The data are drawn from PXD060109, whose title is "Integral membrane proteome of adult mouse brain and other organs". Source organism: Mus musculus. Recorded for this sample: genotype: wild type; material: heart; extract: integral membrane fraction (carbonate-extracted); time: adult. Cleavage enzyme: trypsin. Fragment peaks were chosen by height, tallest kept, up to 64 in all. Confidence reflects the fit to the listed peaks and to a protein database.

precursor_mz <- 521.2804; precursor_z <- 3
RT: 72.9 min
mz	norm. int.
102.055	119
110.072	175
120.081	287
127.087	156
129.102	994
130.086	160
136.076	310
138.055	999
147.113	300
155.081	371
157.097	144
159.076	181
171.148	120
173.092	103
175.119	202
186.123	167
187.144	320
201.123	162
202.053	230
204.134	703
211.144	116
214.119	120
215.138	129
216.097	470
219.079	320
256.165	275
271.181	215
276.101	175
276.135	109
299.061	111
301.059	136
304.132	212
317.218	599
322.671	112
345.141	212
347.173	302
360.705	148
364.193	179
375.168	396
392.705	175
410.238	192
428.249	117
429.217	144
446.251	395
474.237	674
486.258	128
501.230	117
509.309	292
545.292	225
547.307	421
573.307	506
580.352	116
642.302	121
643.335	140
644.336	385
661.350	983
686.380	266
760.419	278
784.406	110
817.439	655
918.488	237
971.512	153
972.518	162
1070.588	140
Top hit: AM[Oxidation]GVVVATGVNTEIGK (confidence 99%)
Modified residues: oxidation on M2
Calculated mass: 1560.8181 Da
Intensity explained: 67%
Protein match: Sarcoplasmic/endoplasmic reticulum calcium ATPase 2 (Atp2a2, O55143)
Residues: 219-234
Neutral mass: 1560.819 Da
Identified fragments:
147.113: y(1)
204.134: y(2)
317.218: y(3)
547.307: y(5)
661.350: y(6)
760.419: y(7)
817.439: y(8)
918.488: y(9)
219.079: b(2)
276.101: b(3)
375.168: b(4)
474.237: b(5)
573.307: b(6)
644.336: b(7)
129.102: y(1)-H2O
130.086: y(1)-NH3
186.123: y(2)-H2O
428.249: y(4)-H2O
643.335: y(6)-H2O
971.512: y(10)-H2O
486.258: y(10)-H2O²⁺
1070.588: y(11)-H2O
155.081: b(2)-CH4SO
410.238: b(5)-CH4SO
509.309: b(6)-CH4SO
784.406: b(9)-H2O
347.173: a(4)
157.097: internal GV
159.076: internal TG
173.092: internal AT
214.119: internal VN
216.097: internal NT
256.165: internal GVV
304.132: internal M[Oxidation]GV
345.141: internal NTE
102.055: Imm-E
972.518: y(10)-H2O+i